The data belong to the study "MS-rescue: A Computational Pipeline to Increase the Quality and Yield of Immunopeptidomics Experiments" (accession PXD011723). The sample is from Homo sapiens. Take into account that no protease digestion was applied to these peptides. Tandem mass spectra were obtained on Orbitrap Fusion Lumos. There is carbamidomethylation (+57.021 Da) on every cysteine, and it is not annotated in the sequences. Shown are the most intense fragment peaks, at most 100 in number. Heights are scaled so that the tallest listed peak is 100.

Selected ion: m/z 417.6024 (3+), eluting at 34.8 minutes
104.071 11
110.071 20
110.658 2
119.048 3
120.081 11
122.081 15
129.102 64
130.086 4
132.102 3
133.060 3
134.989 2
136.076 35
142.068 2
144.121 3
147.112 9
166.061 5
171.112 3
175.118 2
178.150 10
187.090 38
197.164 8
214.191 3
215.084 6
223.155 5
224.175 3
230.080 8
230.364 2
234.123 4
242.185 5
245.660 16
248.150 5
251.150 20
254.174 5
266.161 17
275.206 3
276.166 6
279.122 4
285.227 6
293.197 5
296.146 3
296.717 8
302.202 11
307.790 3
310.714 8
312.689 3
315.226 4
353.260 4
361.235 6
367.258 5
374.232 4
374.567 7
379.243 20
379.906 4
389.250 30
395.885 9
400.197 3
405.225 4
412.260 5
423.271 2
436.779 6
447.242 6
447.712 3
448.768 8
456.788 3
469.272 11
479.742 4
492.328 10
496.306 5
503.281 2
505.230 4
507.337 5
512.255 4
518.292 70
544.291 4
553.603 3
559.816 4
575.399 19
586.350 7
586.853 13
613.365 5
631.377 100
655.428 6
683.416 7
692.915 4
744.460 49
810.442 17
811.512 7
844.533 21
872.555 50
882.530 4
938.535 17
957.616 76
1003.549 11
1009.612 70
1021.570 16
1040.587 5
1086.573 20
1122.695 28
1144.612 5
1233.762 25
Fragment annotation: 132.10 is y1 +L; 389.25 is y3 +TR; 518.29 is y4 +E; 631.38 is y5 +L; 744.46 is y6 +I; 872.56 is y7 +K; 436.78 is y7^2; 1009.61 is y8 +H; 1122.70 is y9 +L; 242.19 is b2 +KL; 379.24 is b3 +H; 507.34 is b4 +K; 254.17 is b4^2; 310.71 is b5^2 +I; 367.26 is b6^2 +L; 613.37 is y5-H2O; 496.31 is y8-H2O^2; 224.18 is b2-H2O; 361.24 is b3-H2O; 245.66 is b4-NH3^2; 302.20 is b5-NH3^2; 844.53 is b7-H2O; 214.19 is a2; 223.16 is internal-LH-CO; 251.15 is internal-LH; 266.16 is internal-HK; 492.33 is internal-LHKI; 110.07 is imm H
First choice: KLHKILETRL [very high]
Modified residues: none
Error: -1.3 ppm
Share of listed intensity explained: 48%
Cleavages seen: 8 of 9
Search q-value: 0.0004
Source protein: Conserved oligomeric Golgi complex subunit 6 (COG6, Q9Y2V7)
Location: 38-47
Species: Homo sapiens
Precursor neutral mass: 1249.785 Da